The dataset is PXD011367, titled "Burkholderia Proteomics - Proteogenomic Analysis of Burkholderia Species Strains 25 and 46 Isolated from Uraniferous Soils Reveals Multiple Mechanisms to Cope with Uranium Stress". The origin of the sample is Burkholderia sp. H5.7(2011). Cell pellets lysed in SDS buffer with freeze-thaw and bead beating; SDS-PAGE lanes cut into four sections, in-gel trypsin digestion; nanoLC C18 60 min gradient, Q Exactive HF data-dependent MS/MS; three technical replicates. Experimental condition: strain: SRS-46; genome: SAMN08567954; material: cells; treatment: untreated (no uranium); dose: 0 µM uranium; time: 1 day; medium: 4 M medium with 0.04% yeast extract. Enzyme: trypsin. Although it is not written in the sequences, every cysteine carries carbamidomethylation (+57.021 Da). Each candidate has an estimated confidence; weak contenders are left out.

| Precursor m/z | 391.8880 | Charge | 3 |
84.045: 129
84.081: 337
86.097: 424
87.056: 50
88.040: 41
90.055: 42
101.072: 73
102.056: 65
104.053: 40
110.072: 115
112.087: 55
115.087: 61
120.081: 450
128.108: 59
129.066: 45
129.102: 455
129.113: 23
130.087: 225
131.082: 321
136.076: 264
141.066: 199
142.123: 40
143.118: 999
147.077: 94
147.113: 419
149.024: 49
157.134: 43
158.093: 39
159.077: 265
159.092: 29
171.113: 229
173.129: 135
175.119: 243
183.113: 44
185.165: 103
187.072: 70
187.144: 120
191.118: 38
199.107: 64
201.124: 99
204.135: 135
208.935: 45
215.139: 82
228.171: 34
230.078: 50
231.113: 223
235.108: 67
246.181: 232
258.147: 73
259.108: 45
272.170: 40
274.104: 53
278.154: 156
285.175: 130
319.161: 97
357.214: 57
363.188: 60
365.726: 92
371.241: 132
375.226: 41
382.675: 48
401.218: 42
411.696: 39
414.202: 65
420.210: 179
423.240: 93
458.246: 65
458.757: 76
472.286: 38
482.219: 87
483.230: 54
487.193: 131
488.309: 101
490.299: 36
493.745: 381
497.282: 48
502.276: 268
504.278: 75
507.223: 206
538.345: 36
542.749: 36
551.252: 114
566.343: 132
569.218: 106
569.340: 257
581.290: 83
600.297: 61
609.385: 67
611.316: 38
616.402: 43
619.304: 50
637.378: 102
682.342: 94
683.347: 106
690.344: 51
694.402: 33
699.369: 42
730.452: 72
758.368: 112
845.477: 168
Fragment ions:
143.118,a2
129.102,y1-H2O
86.097,imm L/I
147.113,y1
84.081,imm K-NH3
502.276,y9++
246.181,y2
171.113,b2
130.087,y1-NH3
845.477,y7
84.045,imm E-H2O
488.309,y4
423.240,y7++
365.726,y6++
458.757,y8++
258.147,b3
730.452,y6
102.056,imm E
357.214,y3-H2O
274.104,SAD internal
87.056,imm N
616.402,y5
88.040,imm D
375.226,y3
228.171,y2-H2O
Sequences that fit:
1. AVSADNKLEVK: 0.99
Modifications: none
Elemental formula: C50H88N14O18
Precursor error: +1.8 ppm
Share of listed intensity explained: 39%
Bonds covered: 9 of 10
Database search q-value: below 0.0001
Residues whose order the peaks leave open: A1-V2